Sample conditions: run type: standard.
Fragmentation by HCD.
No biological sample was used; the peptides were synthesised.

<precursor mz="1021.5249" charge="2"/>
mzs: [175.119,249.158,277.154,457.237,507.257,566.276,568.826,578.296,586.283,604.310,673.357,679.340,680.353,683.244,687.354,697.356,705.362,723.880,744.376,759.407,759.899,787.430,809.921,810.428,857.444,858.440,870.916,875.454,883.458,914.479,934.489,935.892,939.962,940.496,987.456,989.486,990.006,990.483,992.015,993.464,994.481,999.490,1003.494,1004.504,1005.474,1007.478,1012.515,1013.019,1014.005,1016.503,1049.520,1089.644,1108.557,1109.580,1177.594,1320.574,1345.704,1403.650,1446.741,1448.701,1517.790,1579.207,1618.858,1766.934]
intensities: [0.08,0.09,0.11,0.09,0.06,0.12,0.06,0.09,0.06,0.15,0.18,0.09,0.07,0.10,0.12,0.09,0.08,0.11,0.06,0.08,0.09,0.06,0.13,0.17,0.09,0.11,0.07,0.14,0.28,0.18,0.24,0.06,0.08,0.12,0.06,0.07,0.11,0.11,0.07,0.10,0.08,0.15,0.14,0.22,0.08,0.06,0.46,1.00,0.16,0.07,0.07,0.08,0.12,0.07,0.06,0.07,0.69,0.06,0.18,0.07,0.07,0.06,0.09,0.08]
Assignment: YIFTATPAKDFGGIFHTR
Est. probability: 99%
Chemical formula: C97H140N24O25; Calculated monoisotopic mass: 2041.0421 Da; Error: -3.4 ppm; Share of listed intensity explained: 55%; Neutral mass: 2041.035 Da
Assignments: 175.119 -> y1 | 249.158 -> a2 | 277.154 -> b2 | 507.257 -> b4-H2O | 578.296 -> b5-H2O | 673.357 -> y12++ | 679.340 -> b6-H2O | 697.356 -> b6 | 723.880 -> y13++ | 759.407 -> y14++ | 787.430 -> y7 | 809.921 -> y15++ | 810.428 -> y15++ isotope | 883.458 -> y16++ | 934.489 -> y8 | 1012.515 -> prec-H2O++ | 1013.019 -> prec-NH3++ | 1049.520 -> y9 | 1108.557 -> b10 | 1177.594 -> y10 | 1345.704 -> y12 | 1446.741 -> y13 | 1517.790 -> y14 | 1618.858 -> y15